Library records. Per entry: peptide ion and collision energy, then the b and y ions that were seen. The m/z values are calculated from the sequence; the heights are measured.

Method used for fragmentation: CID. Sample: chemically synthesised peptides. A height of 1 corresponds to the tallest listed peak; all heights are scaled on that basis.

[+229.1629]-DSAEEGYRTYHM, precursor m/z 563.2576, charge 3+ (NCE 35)
287.117 0.020 (y2),
345.197 0.010 (b1),
432.229 0.010 (b2),
464.211 0.090 (y7²⁺),
503.266 0.040 (b3),
528.732 0.100 (y8²⁺),
551.228 0.030 (y4),
569.272 0.010 (b8²⁺),
619.796 0.080 (b9²⁺),
628.772 0.020 (y10²⁺),
632.309 0.100 (b4),
672.288 0.020 (y11²⁺),
701.328 1.000 (b10²⁺),
707.329 0.010 (y5),
761.352 0.070 (b5),
769.857 0.390 (b11²⁺),
818.373 0.010 (b6),
927.414 0.010 (y7)

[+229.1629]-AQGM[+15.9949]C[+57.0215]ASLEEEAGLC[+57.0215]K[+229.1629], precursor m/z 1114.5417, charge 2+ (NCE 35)
376.276 0.211 (y1),
429.266 0.211 (b2),
486.287 0.132 (b3),
536.306 0.500 (y2),
633.323 0.079 (b4),
639.334 0.026 (y9²⁺),
649.390 0.184 (y3),
682.850 0.026 (y10²⁺),
706.412 0.658 (y4),
777.449 1.000 (y5),
793.353 0.079 (b5),
864.391 0.211 (b6),
871.902 0.211 (y13²⁺),
906.492 0.631 (y6),
951.423 0.184 (b7),
964.442 0.053 (y15²⁺),
1035.534 0.895 (y7),
1064.507 0.421 (b8),
1164.577 0.474 (y8),
1193.549 0.316 (b9),
1277.661 0.342 (y9),
1322.592 0.237 (b10),
1364.693 0.553 (y10),
1435.730 0.342 (y11),
1451.634 0.316 (b11),
1522.672 0.263 (b12),
1579.693 0.079 (b13),
1595.761 0.237 (y12),
1692.777 0.184 (b14),
1799.818 0.132 (y14),
1852.808 0.105 (b15),
1927.876 0.053 (y15)

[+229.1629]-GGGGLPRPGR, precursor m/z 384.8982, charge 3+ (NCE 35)
165.100 0.010 (y3²⁺),
175.119 0.150 (y1),
232.140 0.020 (y2),
287.192 0.010 (b1),
291.677 0.230 (y5²⁺),
329.193 0.470 (y3),
344.213 0.020 (b2),
348.219 0.040 (y6²⁺),
376.730 0.030 (y7²⁺),
401.235 0.030 (b3),
405.241 0.030 (y8²⁺),
412.751 0.320 (b7²⁺),
433.751 0.200 (y9²⁺),
458.256 1.000 (b4),
461.277 0.030 (b8²⁺),
485.294 0.020 (y4),
489.788 0.410 (b9²⁺),
571.340 0.560 (b5),
582.347 0.080 (y5),
668.393 0.020 (b6),
866.495 0.010 (y9)

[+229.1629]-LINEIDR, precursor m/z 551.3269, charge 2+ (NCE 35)
175.119 0.330 (y1),
290.146 0.030 (y2),
343.254 0.230 (b1),
380.203 0.010 (y6²⁺),
403.230 0.320 (y3),
456.338 0.150 (b2),
532.273 0.070 (y4),
570.381 0.130 (b3),
646.315 0.130 (y5),
699.424 0.630 (b4),
759.400 0.300 (y6),
812.508 0.270 (b5),
927.535 1.000 (b6)

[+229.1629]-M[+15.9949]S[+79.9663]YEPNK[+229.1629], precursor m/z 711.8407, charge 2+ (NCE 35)
376.276 0.160 (y1),
377.206 0.110 (b1),
440.242 0.020 (y5²⁺),
490.319 0.080 (y2),
523.742 0.100 (y6²⁺),
544.204 0.080 (b2),
587.371 1.000 (y3),
716.414 0.060 (y4),
836.310 0.400 (b4),
879.477 0.400 (y5),
1046.476 0.050 (y6),
1047.406 0.040 (b6)

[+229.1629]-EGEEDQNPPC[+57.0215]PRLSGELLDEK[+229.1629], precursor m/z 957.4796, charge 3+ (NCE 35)
359.213 0.060 (b1),
376.276 0.100 (y1),
416.234 0.020 (b2),
505.318 0.380 (y2),
545.277 0.120 (b3),
620.345 0.050 (y3),
674.319 0.090 (b4),
733.429 0.040 (y4),
743.427 0.110 (y11²⁺),
789.346 0.600 (b5),
819.873 0.030 (b12²⁺),
823.443 0.030 (y12²⁺),
846.513 0.160 (y5),
871.969 0.050 (y13²⁺),
876.415 0.060 (b13²⁺),
917.405 0.170 (b6),
919.931 0.280 (b14²⁺),
975.556 0.010 (y6),
977.517 0.060 (y15²⁺),
1012.963 0.150 (b16²⁺),
1031.448 0.350 (b7),
1032.578 0.530 (y7),
1041.546 0.460 (y16²⁺),
1069.505 0.020 (b17²⁺),
1099.060 0.130 (y17²⁺),
1119.609 0.050 (y8),
1126.047 0.090 (b18²⁺),
1128.501 0.030 (b8),
1163.581 0.090 (y18²⁺),
1183.560 1.000 (b19²⁺),
1228.102 0.040 (y19²⁺),
1232.694 0.030 (y9),
1248.082 0.090 (b20²⁺),
1256.613 0.260 (y20²⁺),
1385.584 0.050 (b10),
1482.637 0.010 (b11)

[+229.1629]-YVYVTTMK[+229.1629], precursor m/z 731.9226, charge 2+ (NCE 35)
376.276 0.590 (y1),
393.234 0.400 (b1),
492.302 0.400 (b2),
507.316 0.150 (y2),
608.364 0.220 (y3),
655.365 0.450 (b3),
709.412 1.000 (y4),
754.434 0.280 (b4),
808.480 0.290 (y5),
855.481 0.150 (b5),
956.529 0.120 (b6),
971.543 0.560 (y6),
1070.612 0.420 (y7),
1087.570 0.270 (b7)

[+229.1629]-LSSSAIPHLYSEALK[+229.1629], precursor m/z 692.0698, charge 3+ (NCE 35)
343.254 0.020 (b1),
345.223 0.010 (y4²⁺),
376.276 0.310 (y1),
430.286 0.010 (b2),
489.360 0.290 (y2),
511.795 0.660 (b8²⁺),
517.318 0.010 (b3),
526.813 0.020 (y7²⁺),
560.397 0.310 (y3),
568.337 0.640 (b9²⁺),
595.343 0.040 (y8²⁺),
604.350 0.030 (b4),
643.869 0.540 (y9²⁺),
649.869 0.650 (b10²⁺),
675.387 0.310 (b5),
735.930 0.010 (y11²⁺),
757.906 0.290 (b12²⁺),
776.472 0.440 (y5),
779.446 0.020 (y12²⁺),
788.472 1.000 (b6),
793.425 0.500 (b13²⁺),
849.967 0.220 (b14²⁺),
866.478 0.040 (y14²⁺),
885.524 0.020 (b7),
939.535 0.580 (y6),
1022.583 0.040 (b8),
1052.619 0.180 (y7),
1189.678 0.030 (y8),
1286.731 0.030 (y9)

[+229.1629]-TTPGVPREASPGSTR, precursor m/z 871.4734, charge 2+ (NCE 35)
331.218 0.206 (b1),
420.220 0.029 (y4),
432.266 0.412 (b2),
469.785 0.029 (b7²⁺),
517.273 0.471 (y5),
529.318 0.059 (b3),
534.306 0.059 (b8²⁺),
569.825 0.029 (b9²⁺),
578.807 0.059 (y11²⁺),
586.340 0.353 (b4),
604.305 0.177 (y6),
613.341 0.118 (b10²⁺),
655.844 1.000 (y13²⁺),
675.342 0.941 (y7),
685.408 0.735 (b5),
690.378 0.059 (b12²⁺),
706.368 0.265 (y14²⁺),
733.894 0.147 (b13²⁺),
782.461 0.088 (b6),
784.418 0.735 (b14²⁺),
804.385 0.294 (y8),
938.562 0.177 (b7),
960.486 0.029 (y9),
1057.538 0.323 (y10),
1067.605 0.588 (b8),
1138.642 0.147 (b9),
1156.607 0.206 (y11),
1213.628 0.029 (y12),
1225.674 0.353 (b10),
1310.681 0.235 (y13),
1322.727 0.029 (b11),
1379.748 0.059 (b12),
1411.729 0.088 (y14),
1466.780 0.088 (b13),
1567.828 0.441 (b14)

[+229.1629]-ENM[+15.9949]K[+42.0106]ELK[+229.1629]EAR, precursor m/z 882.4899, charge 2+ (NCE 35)
246.156 0.060 (y2),
359.213 0.340 (b1),
375.199 0.090 (y3),
423.274 0.030 (y5²⁺),
460.223 0.090 (b5²⁺),
473.256 0.220 (b2),
487.795 0.080 (y6²⁺),
516.765 0.030 (b6²⁺),
572.848 0.110 (y7²⁺),
620.291 0.110 (b3),
646.366 0.110 (y8²⁺),
695.394 0.250 (b7²⁺),
703.387 0.580 (y9²⁺),
732.457 0.460 (y4),
759.916 0.150 (b8²⁺),
790.397 0.220 (b4),
795.434 0.310 (b9²⁺),
845.541 1.000 (y5),
919.439 0.350 (b5),
974.583 0.240 (y6),
1032.523 0.100 (b6),
1144.689 0.180 (y7),
1291.724 0.040 (y8),
1389.781 0.150 (b7),
1405.767 0.200 (y9),
1518.824 0.450 (b8),
1589.861 0.280 (b9)